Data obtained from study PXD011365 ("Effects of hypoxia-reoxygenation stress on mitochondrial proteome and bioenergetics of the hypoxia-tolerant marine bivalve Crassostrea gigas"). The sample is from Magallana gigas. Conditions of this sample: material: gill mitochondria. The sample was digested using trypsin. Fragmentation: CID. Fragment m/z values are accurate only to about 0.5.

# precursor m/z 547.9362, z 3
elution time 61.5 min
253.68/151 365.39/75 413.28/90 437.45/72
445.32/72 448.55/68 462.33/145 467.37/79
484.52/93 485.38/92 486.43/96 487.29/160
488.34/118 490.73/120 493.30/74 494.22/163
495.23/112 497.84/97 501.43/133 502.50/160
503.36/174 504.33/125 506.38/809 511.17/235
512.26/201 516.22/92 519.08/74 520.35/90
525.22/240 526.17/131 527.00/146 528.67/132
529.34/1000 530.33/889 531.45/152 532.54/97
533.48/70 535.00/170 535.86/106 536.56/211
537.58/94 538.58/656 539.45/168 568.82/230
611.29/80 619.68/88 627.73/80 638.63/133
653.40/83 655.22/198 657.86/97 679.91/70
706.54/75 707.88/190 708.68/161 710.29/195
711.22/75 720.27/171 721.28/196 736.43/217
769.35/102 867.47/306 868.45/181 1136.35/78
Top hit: AVIELENYGM[Oxidation]PFSR
Posterior probability: 0.99
Alternative assignments: none
Modifications: oxidation on M10 | Precursor error: -0.0 ppm | Intensity explained: 23% | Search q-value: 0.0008 | Neutral mass: 1640.787 Da
Peak identities:
* 506.38 = y4+
* 568.82 = b10++
* 736.43 = y12++
* 655.22 = b6+
* 710.29 = y6+
* 494.22 = y8++
* 253.68 = y4++
* 769.35 = b7+
* 486.43 = b9-H2O++
* 413.28 = b4+
* 653.40 = y5+
* 1136.35 = b10+
* 711.22 = y6+ iso1
* 437.45 = y7++
* 679.91 = y11++